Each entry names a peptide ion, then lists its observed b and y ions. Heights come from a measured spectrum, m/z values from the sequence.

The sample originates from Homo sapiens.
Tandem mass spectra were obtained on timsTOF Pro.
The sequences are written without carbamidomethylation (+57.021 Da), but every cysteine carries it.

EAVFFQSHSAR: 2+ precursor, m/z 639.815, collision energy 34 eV
300.16 8 b3
470.25 81 y4
557.28 52 y5
685.34 100 y6
832.41 53 y7
979.47 70 y8
1078.54 70 y9

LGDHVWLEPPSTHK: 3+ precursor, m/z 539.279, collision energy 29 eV
385.22 60 y3
423.20 55 b4
475.74 85 b8++
522.27 46 b5
524.27 45 b9++
569.30 88 y5
666.36 100 y6
708.35 62 b6
795.40 26 y7
821.43 64 b7
950.47 37 b8
1144.58 7 b10

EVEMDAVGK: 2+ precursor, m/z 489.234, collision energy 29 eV
303.20 59 y3
374.24 31 y4
489.27 24 y5
620.31 100 y6
749.35 46 y7
831.36 20 b8
848.42 25 y8

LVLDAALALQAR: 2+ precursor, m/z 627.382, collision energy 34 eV
374.21 58 y3
441.27 42 b4
487.30 42 y4
558.34 100 y5
583.34 76 b6
671.42 36 y6
742.46 59 y7
813.49 80 y8
928.52 35 y9
1041.61 89 y10

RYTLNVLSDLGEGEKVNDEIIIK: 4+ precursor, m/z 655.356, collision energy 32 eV
260.20 34 y2
324.68 46 b5++
421.22 34 b3
430.75 36 b7++
534.30 38 b4
629.36 31 y11++
648.35 100 b5
722.39 56 y13++
747.41 75 b6
844.48 34 y7
860.50 12 b7
879.96 37 y16++
936.50 46 y17++
943.55 24 y8
947.53 18 b8
1062.56 33 b9

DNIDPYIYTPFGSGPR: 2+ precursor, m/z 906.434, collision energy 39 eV
230.08 97 b2
329.19 100 y3
343.16 66 b3
416.23 49 y4
458.19 82 b4
473.25 50 y5
555.24 65 b5
620.32 52 y6
717.37 90 y7
718.30 77 b6
818.42 58 y8
831.39 76 b7
981.48 65 y9
994.45 57 b8
1094.56 57 y10
1257.63 48 y11
1354.68 60 y12
1469.71 56 y13

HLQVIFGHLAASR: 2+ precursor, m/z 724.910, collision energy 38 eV
251.15 94 b2
379.21 54 b3
478.28 100 b4
517.31 50 y5
591.36 53 b5
654.37 35 y6
711.39 50 y7
858.46 36 y8
932.51 92 b8
971.54 54 y9
1070.61 76 y10
1198.67 75 y11

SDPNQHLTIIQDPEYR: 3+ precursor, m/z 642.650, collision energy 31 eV
338.18 41 y2
340.14 21 b6++
340.16 18 y5++
404.19 33 y6++
414.16 27 b4
447.21 27 b8++
460.73 30 y7++
467.22 31 y3
503.75 34 b9++
564.28 100 y4
679.28 33 b6
679.30 75 y5
681.84 17 b12++
692.86 20 y11++
756.89 29 y12++
792.36 35 b7
807.36 73 y6
862.44 29 y14++
876.42 22 b15++
893.41 25 b8
920.45 20 y7
1006.50 25 b9
1033.53 30 y8
1119.58 21 b10
1134.58 17 y9

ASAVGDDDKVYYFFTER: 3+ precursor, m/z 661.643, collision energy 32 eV
386.20 69 b5
405.21 46 y3
552.28 43 y4
642.79 91 b12++
684.34 65 y10++
699.35 23 y5
731.28 8 b8
799.36 7 y12++
827.87 100 y13++
859.38 47 b9
862.41 69 y6
877.41 59 y14++
912.93 64 y15++
958.45 26 b10
1025.47 51 y7
1121.51 12 b11
1124.54 76 y8
1252.64 27 y9
1367.66 84 y10